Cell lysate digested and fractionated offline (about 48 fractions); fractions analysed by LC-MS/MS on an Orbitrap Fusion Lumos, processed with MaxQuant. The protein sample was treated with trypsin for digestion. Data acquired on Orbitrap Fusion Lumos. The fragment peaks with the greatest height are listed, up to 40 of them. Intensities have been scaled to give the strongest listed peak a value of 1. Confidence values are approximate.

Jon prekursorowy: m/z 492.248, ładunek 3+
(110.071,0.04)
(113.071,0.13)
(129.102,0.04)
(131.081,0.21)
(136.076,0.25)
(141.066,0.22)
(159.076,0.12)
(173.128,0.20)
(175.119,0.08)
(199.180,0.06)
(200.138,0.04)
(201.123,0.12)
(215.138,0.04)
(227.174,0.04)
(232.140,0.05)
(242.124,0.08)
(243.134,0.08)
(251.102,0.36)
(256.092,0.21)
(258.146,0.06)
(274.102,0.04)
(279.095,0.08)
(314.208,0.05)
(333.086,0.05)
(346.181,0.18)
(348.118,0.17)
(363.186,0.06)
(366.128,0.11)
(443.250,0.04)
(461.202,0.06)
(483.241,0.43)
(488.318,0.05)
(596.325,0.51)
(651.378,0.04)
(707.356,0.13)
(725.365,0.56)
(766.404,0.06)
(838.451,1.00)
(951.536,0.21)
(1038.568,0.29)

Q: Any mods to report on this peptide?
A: No.

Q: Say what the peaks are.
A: 175.12 is y1, 232.14 is y2, 346.18 is y3, 483.24 is y4, 242.12 is y4++, 596.33 is y5, 725.37 is y6, 363.19 is y6++, 838.45 is y7, 951.54 is y8, 1038.57 is y9, 159.08 is b2, 274.10 is b3, 707.36 is y6-H2O, 141.07 is b2-H2O, 256.09 is b3-H2O, 131.08 is a2, 173.13 is int(SI-CO), 199.18 is int(IL-CO), 201.12 is int(SI), 215.14 is int(LE-CO), 227.17 is int(IL), 243.13 is int(LE), 251.10 is int(YS), 279.10 is int(DY), 314.21 is int(SIL), 348.12 is int(DYS-H2O), 366.13 is int(DYS), 443.25 is int(SILE), 110.07 is immonium H, 136.08 is immonium Y

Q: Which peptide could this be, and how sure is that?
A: GTDYSILEIHNGR (almost certain, 99%)